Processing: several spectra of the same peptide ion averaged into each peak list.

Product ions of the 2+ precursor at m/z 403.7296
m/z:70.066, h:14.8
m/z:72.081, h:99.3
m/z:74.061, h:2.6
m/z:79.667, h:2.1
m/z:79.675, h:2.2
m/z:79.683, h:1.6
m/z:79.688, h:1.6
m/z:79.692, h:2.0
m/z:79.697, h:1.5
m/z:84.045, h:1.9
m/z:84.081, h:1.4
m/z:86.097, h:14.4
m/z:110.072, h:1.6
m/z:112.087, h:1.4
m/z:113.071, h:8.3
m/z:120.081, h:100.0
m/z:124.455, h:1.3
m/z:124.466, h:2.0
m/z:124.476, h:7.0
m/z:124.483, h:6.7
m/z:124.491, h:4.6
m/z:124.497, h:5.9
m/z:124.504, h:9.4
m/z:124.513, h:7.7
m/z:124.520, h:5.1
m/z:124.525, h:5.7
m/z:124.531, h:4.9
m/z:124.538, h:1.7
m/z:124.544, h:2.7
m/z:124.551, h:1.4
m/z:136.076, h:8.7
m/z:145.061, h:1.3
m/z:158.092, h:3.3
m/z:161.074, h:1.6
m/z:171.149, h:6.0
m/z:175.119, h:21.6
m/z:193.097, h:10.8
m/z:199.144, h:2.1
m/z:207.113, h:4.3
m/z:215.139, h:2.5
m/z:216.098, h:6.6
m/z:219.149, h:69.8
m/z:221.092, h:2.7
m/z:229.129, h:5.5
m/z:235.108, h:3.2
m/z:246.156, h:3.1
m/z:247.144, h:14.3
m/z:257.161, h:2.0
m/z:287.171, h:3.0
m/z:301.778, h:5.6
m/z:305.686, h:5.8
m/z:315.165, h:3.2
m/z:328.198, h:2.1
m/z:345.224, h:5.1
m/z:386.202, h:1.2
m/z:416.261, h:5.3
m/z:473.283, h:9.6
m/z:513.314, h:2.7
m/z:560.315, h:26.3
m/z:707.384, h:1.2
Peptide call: VFSGAVAR [99%]
Mods: none
Molecular formula: C36H59N11O10
Explained intensity: 68%
Organism: Escherichia coli
Order not fixed by the main ion series: none
Assigned peaks: 175.119 (y1), 246.156 (y2), 345.224 (y3), 416.261 (y4), 473.283 (y5), 560.315 (y6), 707.384 (y7), 247.144 (b2), 158.092 (y1-NH3), 328.198 (y3-NH3), 219.149 (a2), 145.061 (internal-SG), 207.113 (internal-FS-CO), 216.098 (internal-SGA), 235.108 (internal-FS), 315.165 (internal-SGAV), 72.081 (imm V), 112.087 (imm R-NH3), 120.081 (imm F)

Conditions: Material from Escherichia coli was analysed. Fragmented using HCD.